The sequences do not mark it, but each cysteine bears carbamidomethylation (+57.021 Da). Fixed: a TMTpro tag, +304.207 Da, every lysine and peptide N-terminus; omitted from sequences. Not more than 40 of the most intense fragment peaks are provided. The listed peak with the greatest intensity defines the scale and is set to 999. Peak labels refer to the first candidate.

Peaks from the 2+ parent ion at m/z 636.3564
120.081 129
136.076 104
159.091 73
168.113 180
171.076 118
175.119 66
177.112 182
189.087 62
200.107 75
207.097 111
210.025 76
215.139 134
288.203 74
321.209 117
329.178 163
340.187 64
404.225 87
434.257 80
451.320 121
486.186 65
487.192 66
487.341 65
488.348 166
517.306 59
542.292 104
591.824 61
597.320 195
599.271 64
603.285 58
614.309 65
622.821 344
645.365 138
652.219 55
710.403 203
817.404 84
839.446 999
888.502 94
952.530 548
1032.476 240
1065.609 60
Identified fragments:
839.446  b4
952.530  b5
710.403  b3
597.320  b2
215.139  IT internal
207.097  y2
136.076  imm. Y
434.257  b1
189.087  y2-H2O
1065.609  b6
Proposed sequence: EYIEIITS
Posterior probability: 0.99
Modifications: only the fixed ones | Elemental formula: C52[13C]7H95N9[15N]2O19 | Calculated mass: 1270.6981 Da | Bond coverage: 6 of 7 | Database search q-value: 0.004 | From protein: Protein BRICK1 (Brk1, Q91VR8) | Location: 20-27 | Precursor neutral mass: 1270.698 Da | Termini: one end was not made by the enzyme | Order not shown by the fragments: T7-S8

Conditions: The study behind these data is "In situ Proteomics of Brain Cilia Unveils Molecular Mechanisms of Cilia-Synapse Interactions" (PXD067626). The biological material was derived from Mus musculus. Sample conditions: extract: streptavidin-enriched biotinylated proteins; fraction: fraction 3. Digest: trypsin. Fragmentation: HCD.